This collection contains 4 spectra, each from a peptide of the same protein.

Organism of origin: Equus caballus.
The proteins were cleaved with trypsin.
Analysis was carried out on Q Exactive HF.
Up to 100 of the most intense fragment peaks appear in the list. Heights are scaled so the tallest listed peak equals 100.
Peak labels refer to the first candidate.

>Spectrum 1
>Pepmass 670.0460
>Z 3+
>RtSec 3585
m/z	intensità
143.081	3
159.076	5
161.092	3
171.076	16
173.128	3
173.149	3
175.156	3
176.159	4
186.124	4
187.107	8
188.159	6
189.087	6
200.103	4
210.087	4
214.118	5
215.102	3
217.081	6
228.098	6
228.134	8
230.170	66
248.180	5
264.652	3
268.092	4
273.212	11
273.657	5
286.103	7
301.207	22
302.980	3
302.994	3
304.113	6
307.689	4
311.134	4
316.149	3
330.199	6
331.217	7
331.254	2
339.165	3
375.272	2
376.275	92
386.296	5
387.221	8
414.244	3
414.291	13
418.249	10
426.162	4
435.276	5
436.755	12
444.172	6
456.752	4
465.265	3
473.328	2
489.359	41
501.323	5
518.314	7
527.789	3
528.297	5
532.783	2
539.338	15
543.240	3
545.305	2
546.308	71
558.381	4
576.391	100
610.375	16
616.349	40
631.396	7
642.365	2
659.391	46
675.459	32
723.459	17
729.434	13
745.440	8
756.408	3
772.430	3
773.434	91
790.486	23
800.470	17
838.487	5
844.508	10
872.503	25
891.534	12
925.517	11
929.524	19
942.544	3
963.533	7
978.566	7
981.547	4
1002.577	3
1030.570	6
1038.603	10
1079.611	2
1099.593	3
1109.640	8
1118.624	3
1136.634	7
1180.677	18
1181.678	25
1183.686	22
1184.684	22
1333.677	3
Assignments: y1 +K[TMT6plex] 376.275, y2 +L 489.359, y3 +S 576.391, y4 +V 675.459, y5 +D 790.486, y6 +T 891.534, y7 +S 978.566, y8 +T 1079.611, y9 +G 1136.634, b1 +[TMT6plex]-T 331.217, b2 +S 418.249, b3 +Q 546.308, b4 +L 659.391, b5 +N 773.434, b6 +V 872.503, b7 +G 929.524, b8 +T 1030.570, b11 +STD 1333.677, y3-H2O 558.381, y9-H2O 1118.624, b3-H2O 528.297, b4-NH3 642.365, b5-NH3 756.408, b9-H2O 1099.593, a3 518.314, a4 631.396, a5 745.440, a6 844.508, a8 1002.577, internal-GT 159.076, internal-TS-CO 161.092, internal-TS-H2O 171.076, internal-NV-CO 186.124, internal-VS 187.107, internal-TS 189.087, internal-NV 214.118, internal-DV 215.102, internal-TD 217.081, internal-LN 228.134, internal-STD-H2O 286.103, internal-STD 304.113, internal-TDV 316.149, tag ion 230.170
Match: [TMT6plex]-TSQLNVGTSTDVSLK[TMT6plex] (confidence 0.99)
Likely interfering peptide: [TMT6plex]-ALSDIAYK[TMT6plex] (2+), giving b2 414.291, b3 501.323, y2 539.338, y3 610.375, b4 616.349, y4 723.459, b5 729.434, b6 800.470, y5 838.487, y6 925.517, b7 963.533, y7 1038.603

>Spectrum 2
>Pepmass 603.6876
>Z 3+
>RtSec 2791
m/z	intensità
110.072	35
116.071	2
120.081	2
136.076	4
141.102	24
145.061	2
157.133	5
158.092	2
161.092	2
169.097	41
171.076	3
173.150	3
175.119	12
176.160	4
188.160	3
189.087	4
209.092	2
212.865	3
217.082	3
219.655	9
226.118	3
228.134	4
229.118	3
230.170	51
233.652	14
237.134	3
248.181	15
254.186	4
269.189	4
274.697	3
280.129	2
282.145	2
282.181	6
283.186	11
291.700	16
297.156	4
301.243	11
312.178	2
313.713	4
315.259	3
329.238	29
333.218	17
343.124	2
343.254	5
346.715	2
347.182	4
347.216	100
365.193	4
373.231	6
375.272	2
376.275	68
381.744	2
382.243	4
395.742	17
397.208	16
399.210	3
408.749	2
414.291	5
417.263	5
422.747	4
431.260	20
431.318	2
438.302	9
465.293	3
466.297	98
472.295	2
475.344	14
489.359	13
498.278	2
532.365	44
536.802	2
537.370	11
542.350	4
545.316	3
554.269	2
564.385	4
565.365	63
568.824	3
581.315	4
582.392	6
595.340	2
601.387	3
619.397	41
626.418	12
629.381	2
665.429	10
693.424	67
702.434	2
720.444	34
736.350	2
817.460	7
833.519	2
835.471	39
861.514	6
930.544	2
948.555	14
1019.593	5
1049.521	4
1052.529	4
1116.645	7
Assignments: y1 +K[TMT6plex] 376.275, y2 +V 475.344, y3 +G 532.365, y4 +S 619.397, y5 +T 720.444, y6 +D 835.471, y7 +I 948.555, y8 +A 1019.593, y9 +P 1116.645, b1 +[TMT6plex]-V 329.238, b2 +H 466.297, b2(2+) 233.652, b3 +V 565.365, b3(2+) 283.186, b4 +Q 693.424, b4(2+) 347.216, b5(2+) +P 395.742, b6 +A 861.514, b6(2+) 431.260, b8(2+) +ID 545.316, y4-H2O 601.387, y5-H2O 702.434, y6-H2O 817.460, y7-H2O 930.544, b6-NH3(2+) 422.747, b8-NH3(2+) 536.802, a1 301.243, a2 438.302, a3 537.370, a4 665.429, a6 833.519, internal-PA-CO 141.102, internal-SG 145.061, internal-TS-CO 161.092, internal-PA 169.097, internal-TS-H2O 171.076, internal-TS 189.087, internal-DT 217.082, internal-QP 226.118, internal-VQ 228.134, internal-ID 229.118, internal-HV 237.134, internal-PAI 282.181, internal-QPA 297.156, internal-HVQ 365.193, internal-PAID 397.208, imm H 110.072, tag ion 230.170
Match: [TMT6plex]-VHVQPAIDTSGVK[TMT6plex] (confidence 0.99)

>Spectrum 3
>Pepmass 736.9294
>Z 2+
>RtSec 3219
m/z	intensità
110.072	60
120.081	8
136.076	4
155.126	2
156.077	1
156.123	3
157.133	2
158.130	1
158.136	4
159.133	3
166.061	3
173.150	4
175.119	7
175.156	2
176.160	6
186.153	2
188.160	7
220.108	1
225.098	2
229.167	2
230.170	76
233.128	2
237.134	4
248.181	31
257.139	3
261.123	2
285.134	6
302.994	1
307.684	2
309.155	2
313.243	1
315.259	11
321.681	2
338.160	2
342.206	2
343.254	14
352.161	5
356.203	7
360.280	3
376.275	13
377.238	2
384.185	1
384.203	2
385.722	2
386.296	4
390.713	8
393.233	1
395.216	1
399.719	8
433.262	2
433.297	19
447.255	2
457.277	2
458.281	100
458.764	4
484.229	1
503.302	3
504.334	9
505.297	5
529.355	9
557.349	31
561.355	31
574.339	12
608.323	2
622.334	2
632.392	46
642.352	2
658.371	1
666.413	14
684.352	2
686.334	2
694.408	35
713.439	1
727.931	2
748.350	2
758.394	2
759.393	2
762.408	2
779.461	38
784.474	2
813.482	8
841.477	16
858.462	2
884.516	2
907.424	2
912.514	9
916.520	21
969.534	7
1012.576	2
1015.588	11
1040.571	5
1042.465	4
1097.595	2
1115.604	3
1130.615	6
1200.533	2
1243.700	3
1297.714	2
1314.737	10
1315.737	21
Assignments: y1 +K[TMT6plex] 376.275, y2 +G 433.297, y3 +A 504.334, y4 +G 561.355, y5 +A 632.392, y6 +F 779.461, y7 +H 916.520, y7(2+) 458.764, y8 +V 1015.588, y9 +D 1130.615, b1 +[TMT6plex]-L 343.254, b2 +D 458.281, b3 +V 557.349, b4 +H 694.408, b5 +F 841.477, b6 +A 912.514, b7 +G 969.534, b8 +A 1040.571, b9 +G 1097.595, a1 315.259, a3 529.355, a4 666.413, a5 813.482, a6 884.516, a8 1012.576, precursor-H2O(2+) 727.931, internal-VH 237.134, internal-HF-CO 257.139, internal-HF 285.134, internal-DVH 352.161, internal-VHF 384.203, imm H 110.072, imm F 120.081, tag ion 230.170
Match: [TMT6plex]-LDVHFAGAGK[TMT6plex] (confidence 0.99)

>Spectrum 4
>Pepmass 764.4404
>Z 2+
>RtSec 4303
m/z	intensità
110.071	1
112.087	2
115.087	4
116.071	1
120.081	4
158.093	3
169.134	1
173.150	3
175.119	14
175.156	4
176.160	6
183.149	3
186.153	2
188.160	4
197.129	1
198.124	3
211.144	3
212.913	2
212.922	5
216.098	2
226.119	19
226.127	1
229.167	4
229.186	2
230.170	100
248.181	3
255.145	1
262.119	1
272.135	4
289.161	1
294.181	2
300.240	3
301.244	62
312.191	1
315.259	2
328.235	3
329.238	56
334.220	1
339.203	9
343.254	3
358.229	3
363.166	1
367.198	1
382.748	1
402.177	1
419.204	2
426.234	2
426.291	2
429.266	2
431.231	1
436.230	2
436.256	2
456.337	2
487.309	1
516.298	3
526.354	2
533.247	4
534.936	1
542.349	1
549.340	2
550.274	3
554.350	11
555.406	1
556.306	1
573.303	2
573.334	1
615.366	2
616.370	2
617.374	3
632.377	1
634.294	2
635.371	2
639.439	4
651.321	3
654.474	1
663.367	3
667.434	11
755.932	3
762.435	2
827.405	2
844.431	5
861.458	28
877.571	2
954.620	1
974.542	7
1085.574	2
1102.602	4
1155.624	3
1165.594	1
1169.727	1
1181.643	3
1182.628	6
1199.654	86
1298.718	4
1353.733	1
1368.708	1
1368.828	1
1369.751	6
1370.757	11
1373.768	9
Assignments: y1 +R 175.119, y2 +N 289.161, y3 +F 436.230, y4 +N 550.274, y5 +T 651.321, y7 +PI 861.458, y7(2+) 431.231, y8 +L 974.542, y9 +Q 1102.602, y10 +P 1199.654, b1 +[TMT6plex]-V 329.238, b2 +P 426.291, b3 +Q 554.350, b4 +L 667.434, b6 +PI 877.571, y1-NH3 158.093, y2-NH3 272.135, y3-NH3 419.204, y4-NH3 533.247, y5-NH3 634.294, y7-NH3 844.431, y9-NH3 1085.574, y10-H2O 1181.643, y10-NH3 1182.628, a1 301.244, a3 526.354, a4 639.439, precursor-NH3(2+) 755.932, internal-LP-CO 183.149, internal-PQ-CO 198.124, internal-LP 211.144, internal-TN 216.098, internal-PQ 226.119, internal-NF 262.119, internal-PIT-H2O 294.181, internal-PIT 312.191, internal-PQL 339.203, internal-TNF 363.166, internal-PITN 426.234, internal-PQLP 436.256, internal-PQLPI 549.340, internal-PITNF 573.303, imm R-NH3 112.087, imm F 120.081, tag ion 230.170
Match: [TMT6plex]-VPQLPITNFNR (confidence 0.99)

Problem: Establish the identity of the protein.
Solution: Filamin C (FLNC, A0A3Q2HZB0).